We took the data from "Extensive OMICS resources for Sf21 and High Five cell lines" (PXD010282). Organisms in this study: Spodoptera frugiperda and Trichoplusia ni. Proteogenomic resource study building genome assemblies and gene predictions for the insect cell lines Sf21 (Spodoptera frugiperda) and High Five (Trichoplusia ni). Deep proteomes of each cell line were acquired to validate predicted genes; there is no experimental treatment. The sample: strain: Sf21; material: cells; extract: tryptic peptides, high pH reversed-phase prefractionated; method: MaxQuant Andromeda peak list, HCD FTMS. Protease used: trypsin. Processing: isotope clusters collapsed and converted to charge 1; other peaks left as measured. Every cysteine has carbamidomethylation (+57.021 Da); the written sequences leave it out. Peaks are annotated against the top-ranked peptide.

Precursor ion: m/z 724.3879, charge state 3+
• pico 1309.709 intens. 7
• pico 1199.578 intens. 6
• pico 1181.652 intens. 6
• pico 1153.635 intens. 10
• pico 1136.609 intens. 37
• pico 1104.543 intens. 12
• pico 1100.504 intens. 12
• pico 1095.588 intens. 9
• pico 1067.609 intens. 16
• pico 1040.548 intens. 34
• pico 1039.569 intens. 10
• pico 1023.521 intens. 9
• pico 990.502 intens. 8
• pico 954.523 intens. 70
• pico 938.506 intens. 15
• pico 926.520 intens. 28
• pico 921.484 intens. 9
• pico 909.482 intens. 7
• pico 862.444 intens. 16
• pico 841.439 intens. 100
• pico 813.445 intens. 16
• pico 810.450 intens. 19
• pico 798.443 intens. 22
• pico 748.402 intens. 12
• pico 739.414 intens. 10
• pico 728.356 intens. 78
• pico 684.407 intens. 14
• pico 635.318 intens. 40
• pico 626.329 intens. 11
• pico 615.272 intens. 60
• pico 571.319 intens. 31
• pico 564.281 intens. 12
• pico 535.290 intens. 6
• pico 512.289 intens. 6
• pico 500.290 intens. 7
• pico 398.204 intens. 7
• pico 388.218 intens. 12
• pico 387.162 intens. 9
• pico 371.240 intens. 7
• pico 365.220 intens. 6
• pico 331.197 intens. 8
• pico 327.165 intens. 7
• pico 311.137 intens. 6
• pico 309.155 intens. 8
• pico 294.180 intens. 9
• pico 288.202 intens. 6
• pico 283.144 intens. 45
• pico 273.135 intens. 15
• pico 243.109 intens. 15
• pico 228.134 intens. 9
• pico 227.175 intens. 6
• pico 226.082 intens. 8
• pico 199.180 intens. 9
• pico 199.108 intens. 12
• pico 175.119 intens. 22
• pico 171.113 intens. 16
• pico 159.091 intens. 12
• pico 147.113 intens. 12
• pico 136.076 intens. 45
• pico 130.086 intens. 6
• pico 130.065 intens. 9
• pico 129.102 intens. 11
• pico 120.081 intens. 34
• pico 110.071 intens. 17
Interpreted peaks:
- y1, 175.119
- y2, 288.202
- y4, 564.281
- y5, 635.318
- y6, 748.402
- y7, 862.444
- y8, 990.502
- y9, 1104.543
- b3, 387.162
- b5, 615.272
- b6, 728.356
- b7, 841.439
- b8, 954.523
- b9, 1067.609
- b10, 1181.652
- b11, 1309.709
- y3-CH4SO, 371.240
- y5-CH4SO, 571.319
- y5-H2O++, 309.155
- y6-CH4SO, 684.407
- y7-CH4SO, 798.443
- y9-CH4SO, 1040.548
- y10-CH4SO, 1153.635
- a7, 813.445
- internal II-CO, 199.180
- internal II, 227.175
- internal IN, 228.134
- internal NQ, 243.109
Peptide call: RDDIDIILINQNIAEM[+15.9949]IR 99%
Mods: oxidation on M16; Precursor error: +0.1 ppm; Intensity explained: 57%; Order not fixed by the main ion series: R1-D3, I4-D5, E15-M16